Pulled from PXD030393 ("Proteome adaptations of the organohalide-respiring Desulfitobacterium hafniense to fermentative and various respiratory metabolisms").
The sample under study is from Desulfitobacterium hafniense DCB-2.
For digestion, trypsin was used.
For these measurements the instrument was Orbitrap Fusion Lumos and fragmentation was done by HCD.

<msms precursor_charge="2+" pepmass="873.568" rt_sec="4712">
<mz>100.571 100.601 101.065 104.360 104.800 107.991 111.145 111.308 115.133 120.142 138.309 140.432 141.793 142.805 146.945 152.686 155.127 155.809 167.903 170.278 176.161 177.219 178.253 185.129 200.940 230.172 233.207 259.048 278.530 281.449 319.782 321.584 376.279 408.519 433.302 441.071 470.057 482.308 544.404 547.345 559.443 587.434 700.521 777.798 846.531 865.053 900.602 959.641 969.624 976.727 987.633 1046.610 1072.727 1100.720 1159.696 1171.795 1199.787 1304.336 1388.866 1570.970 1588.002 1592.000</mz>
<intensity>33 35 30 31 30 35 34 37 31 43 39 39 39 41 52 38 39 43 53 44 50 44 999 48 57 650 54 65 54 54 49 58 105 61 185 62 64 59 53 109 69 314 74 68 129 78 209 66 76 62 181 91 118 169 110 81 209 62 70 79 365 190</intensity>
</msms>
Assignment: [+229.1629]-K[+229.1629]LAESLVNGK[+229.1629]
How sure: 99%
Chemical formula: C70[13C]12H143N16[15N]3O21; Monoisotopic mass: 1745.1020 Da; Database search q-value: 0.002; Taxon: Desulfitobacterium hafniense; Order taken from the database: A3-E4
Explained peaks:
cleaved tag 230.172
b1 587.434
b4 900.602
b7 1199.787
y2 433.302
b5 987.633
b6 1100.720
y6 846.531
a6 1072.727
y9 1159.696
y3 547.345
y1 376.279
y8 1046.610
a7 1171.795
prec-NH3^2 865.053
b5-H2O 969.624
b2 700.521
a1 559.443
a5 959.641